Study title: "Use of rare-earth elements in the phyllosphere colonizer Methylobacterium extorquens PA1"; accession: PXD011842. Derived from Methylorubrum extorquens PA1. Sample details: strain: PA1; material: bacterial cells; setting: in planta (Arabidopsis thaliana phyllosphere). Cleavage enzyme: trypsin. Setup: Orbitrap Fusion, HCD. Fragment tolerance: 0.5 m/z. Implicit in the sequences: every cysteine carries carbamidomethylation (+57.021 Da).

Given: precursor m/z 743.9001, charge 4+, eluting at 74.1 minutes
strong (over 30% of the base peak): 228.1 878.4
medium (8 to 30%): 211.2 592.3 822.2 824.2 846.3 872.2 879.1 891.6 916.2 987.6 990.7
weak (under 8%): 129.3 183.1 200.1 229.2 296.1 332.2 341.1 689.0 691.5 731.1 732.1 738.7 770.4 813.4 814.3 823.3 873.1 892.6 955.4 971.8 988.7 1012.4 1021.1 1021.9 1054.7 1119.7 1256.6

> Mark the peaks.
y3+ 332.2
y5+ 592.3
y6+ 691.5
y8+ 891.6
y9+ 990.7
y10+ 1119.7
y22+++ 822.2
y23+++ 846.3
y24+++ 878.4
y25+++ 916.2
b2+ 228.1
b3+ 341.1
y1-H2O+ 129.3
y16-H2O++ 879.1
y24-H2O+++ 872.2
b2-NH3+ 211.2
a2+ 200.1
y8+ isotope 892.6

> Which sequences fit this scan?
- LNIPATTALRFEPGDEKEVSLVPYQGK - very high

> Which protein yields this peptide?
Urease subunit beta (ureB, B7KRY3), residues 68 to 94.

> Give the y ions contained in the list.
y3, y5, y6, y8, y9, y10, y22, y23, y24 and y25.